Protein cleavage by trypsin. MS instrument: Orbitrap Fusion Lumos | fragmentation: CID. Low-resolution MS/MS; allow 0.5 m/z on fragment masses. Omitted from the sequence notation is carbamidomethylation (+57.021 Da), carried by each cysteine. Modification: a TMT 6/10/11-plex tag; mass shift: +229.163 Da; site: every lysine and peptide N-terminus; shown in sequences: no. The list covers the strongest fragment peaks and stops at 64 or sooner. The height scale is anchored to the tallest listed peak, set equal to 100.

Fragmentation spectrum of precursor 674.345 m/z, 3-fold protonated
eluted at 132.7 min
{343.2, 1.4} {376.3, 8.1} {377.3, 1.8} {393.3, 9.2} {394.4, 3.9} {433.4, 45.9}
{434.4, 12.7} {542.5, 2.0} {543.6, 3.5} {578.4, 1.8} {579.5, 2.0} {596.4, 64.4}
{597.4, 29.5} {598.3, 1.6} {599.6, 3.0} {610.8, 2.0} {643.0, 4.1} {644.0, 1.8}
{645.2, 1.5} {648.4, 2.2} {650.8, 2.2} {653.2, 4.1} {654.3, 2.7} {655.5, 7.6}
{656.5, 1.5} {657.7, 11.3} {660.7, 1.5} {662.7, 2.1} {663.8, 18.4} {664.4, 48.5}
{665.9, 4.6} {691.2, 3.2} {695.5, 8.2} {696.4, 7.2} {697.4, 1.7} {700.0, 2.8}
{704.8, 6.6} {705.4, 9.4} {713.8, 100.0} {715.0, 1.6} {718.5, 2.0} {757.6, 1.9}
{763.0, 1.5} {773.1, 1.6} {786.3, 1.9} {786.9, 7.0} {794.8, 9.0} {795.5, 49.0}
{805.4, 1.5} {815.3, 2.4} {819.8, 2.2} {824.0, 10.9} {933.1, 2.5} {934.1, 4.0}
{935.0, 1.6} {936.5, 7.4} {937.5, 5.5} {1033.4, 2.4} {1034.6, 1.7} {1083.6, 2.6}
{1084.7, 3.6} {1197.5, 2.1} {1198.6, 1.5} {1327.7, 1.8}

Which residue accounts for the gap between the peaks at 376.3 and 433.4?
The interval measures 57.1 and matches glycine (G), residue mass 57.0.

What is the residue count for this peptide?
Residues: 13.

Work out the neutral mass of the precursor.
Result 2020.013 Da; calc: (m/z − 1.00728) × 3.

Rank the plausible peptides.
YPNNSMFNEVYGK [99%]

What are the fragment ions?
713.8 b10++, 596.4 y3, 433.4 y2, 597.4 y3 13C, 663.8 b9++, 434.4 y2 13C, 393.3 b1, 794.8 b11++, 695.5 y4, 376.3 y1, 936.5 b6, 937.5 b6 13C, 543.6 y7++, 1083.6 b7, 1197.5 b8, 542.5 b7++, 377.3 y1 13C, 1198.6 b8 13C, 805.4 b5

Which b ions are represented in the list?
b1, b5, b6, b7, b8, b9, b10 and b11.

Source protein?
Nonsense-mediated mRNA decay factor SMG7 (SMG7, Q92540), residues 944 to 956.

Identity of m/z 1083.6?
m/z 1083.6, ion b7, the first 7 residues (YPNNSMF), charge 1+.

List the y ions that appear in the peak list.
y1, y2, y3, y4 and y7.